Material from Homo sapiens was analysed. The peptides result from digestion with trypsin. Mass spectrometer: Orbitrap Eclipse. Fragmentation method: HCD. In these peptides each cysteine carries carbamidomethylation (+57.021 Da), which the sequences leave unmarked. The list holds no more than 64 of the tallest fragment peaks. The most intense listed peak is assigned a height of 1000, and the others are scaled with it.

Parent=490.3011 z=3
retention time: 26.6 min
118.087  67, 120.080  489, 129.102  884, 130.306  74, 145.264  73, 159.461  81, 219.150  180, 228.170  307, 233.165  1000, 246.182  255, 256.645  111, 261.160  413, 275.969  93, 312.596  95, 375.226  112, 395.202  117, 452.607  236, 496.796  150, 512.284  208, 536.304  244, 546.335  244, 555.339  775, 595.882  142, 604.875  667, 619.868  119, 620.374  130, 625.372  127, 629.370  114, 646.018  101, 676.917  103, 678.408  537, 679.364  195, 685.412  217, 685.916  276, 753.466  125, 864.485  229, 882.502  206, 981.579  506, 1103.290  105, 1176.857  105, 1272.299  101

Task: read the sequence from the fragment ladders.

The precursor's neutral mass is 1467.881 Da, given m/z 490.3011 and charge 3+.

y series, C-terminal end first, starting from the mass of water plus a proton (19.018):
y1 118.087: +99.069 = V
y2 246.182: +128.095 = K
y3 375.226: +129.044 = E
y4 512.284: +137.058 = H
y5 625.372: +113.088 = L/I
y6 753.466: +128.094 = K
y7 882.502: +129.036 = E
y8 981.579: +99.077 = V
Remainder from the last y ion to MH+: 487.31 = residues left unassigned

Combined: <gap 487.31>VEKLHEKV. These steps give only the mass of each gap. L stands for leucine or isoleucine, which have the same mass.

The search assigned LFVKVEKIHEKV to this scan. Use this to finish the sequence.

LFVK weighs 487.316, for the gap of 487.31.
Peptide mass: 1467.881 Da (calculated).

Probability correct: 99%
Peak labels: y1 = 118.087, imm. F = 120.080, y2-18 = 228.170, a2 = 233.165, y2 = 246.182, y4^2+ = 256.645, b2 = 261.160, y3 = 375.226, internal-HEK = 395.202, y11^3+ = 452.607, y4 = 512.284, y9-18^2+ = 546.335, y9^2+ = 555.339, y10^2+ = 604.875, y5 = 625.372, y11^2+ = 678.408, y6 = 753.466, y7 = 882.502, y8 = 981.579